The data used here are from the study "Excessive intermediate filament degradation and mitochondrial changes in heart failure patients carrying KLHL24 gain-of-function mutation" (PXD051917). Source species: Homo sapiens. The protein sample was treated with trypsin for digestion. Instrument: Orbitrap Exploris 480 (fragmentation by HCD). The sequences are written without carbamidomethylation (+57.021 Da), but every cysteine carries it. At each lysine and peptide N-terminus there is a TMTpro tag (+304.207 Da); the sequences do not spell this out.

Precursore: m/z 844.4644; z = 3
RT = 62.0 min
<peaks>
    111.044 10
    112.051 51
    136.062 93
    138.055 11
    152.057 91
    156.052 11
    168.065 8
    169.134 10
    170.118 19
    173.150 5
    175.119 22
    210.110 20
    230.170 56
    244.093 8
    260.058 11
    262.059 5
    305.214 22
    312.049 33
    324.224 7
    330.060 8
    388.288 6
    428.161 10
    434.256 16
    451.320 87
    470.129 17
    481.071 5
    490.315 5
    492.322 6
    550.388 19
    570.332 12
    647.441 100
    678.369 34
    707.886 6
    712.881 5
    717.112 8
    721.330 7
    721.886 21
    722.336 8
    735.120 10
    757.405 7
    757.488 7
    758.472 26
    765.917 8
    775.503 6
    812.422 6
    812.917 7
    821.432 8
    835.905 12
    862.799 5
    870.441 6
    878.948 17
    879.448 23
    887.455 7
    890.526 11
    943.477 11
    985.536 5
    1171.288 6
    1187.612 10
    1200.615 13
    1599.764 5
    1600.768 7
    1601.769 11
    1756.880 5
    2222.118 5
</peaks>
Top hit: EKGSETDSAQDQPVK (0.99)
Mods: only the fixed ones
Chemical formula: C89[13C]21H182N22[15N]6O38
Theoretical neutral mass: 2530.3696 Da
Precursor mass error: +0.7 ppm
Share of listed intensity explained: 40%
Backbone bonds with an ion: 10 of 14
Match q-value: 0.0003
From protein: Glycylpeptide N-tetradecanoyltransferase 1 (NMT1, P30419)
Location: 66-80
Species: Homo sapiens
Precursor neutral mass: 2530.371 Da
Order not shown by the fragments: K2-E5, T6-D7
Fragment assignments:
y3 647.441
y1 451.320
b7²⁺ 678.369
y4-NH3 758.472
b11²⁺ 13C 879.448
intact tag 305.214
b8²⁺ 721.886
y2 550.388
b11²⁺ 878.948
b1 434.256
b5²⁺ 570.332
y5 890.526
b10²⁺ 821.432
y4-H2O 757.488
y3²⁺ 324.224
b9²⁺ 757.405
b10-NH3²⁺ 812.917
y4 775.503
b10-H2O²⁺ 812.422
b8-H2O²⁺ 712.881
b11 1756.880